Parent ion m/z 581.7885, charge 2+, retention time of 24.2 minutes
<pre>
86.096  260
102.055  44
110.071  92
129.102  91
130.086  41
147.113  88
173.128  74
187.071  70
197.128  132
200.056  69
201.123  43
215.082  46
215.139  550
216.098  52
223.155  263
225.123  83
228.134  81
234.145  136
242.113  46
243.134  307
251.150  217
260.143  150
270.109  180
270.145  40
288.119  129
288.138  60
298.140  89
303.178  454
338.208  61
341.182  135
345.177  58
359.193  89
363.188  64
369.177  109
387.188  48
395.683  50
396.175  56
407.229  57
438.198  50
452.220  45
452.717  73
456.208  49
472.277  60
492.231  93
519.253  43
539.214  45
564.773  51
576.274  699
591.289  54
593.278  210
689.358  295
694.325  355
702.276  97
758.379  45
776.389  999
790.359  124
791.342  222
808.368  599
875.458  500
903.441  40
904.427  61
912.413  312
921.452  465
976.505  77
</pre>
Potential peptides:
1. AN[+0.9840]TVSIGTDQR (near certain)
Modifications: deamidation on N2; Calculated mass: 1161.5626 Da; Mass error: -0.1 ppm; Matched intensity: 39%; Cleavages seen: 7 of 10; Precursor neutral mass: 1161.562 Da
Peak labels: imm L/I 86.10, b2 187.07, b3-H2O 270.11, b3 288.12, y2 303.18, a4 359.19, b4-H2O 369.18, b4 387.19, b5-H2O 456.21, y4 519.25, y5 576.27, y6 689.36, y7-H2O 758.38, y7 776.39, y8 875.46, y9 976.51

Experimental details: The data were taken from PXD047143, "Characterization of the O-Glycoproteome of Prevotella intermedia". Species sampled: Prevotella intermedia ATCC 25611 = DSM 20706. Sample conditions: strain: ATCC 25611. Digestion: trypsin. The measurements were made on Orbitrap Fusion Lumos.